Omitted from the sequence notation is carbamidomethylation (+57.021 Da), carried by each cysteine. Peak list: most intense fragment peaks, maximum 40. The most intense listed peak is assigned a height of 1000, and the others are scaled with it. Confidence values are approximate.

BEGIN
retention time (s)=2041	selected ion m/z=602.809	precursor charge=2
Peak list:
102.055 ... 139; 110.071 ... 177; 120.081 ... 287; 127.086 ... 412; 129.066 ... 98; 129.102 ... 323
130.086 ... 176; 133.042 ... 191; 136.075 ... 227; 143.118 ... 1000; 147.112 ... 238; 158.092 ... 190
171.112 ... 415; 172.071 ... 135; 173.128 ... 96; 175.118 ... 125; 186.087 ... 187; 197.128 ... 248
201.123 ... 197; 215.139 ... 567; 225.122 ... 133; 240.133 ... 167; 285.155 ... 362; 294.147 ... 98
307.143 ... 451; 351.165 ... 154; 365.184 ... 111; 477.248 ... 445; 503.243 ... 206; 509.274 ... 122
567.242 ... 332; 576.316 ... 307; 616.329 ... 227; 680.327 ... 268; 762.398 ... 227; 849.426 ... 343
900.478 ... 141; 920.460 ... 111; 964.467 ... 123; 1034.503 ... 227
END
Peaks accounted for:
143.118: a2
307.143: y2
477.248: y4
171.112: b2
285.155: b3
849.426: y7
129.102: y1-H2O
576.316: y5
147.112: y1
1034.503: y9
762.398: y6
133.042: immonium C(cam)
158.092: int NA-CO
186.087: int NA
130.086: y1-NH3
920.460: y8
Candidate peptides:
* AVNASWVGLCK	0.99
PTMs: only the fixed ones | Formula: C53H85N15O15S | Calculated monoisotopic mass: 1203.6070 Da | Bond coverage: 8 of 10 | From protein: Polynucleotide 5'-hydroxyl-kinase NOL9 (NOL9, Q5SY16) | Taxon: Homo sapiens | Precursor neutral mass: 1203.603 Da | Stretches of unproven order: A1-V2, G8-L9

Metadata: Organism(s): Homo sapiens. Experimental condition: run type: fraction series; strain: HCCLM3; material: cells; health: hepatocellular carcinoma; method: Q Exactive, data-dependent LC-MS/MS. Dissociation method: HCD.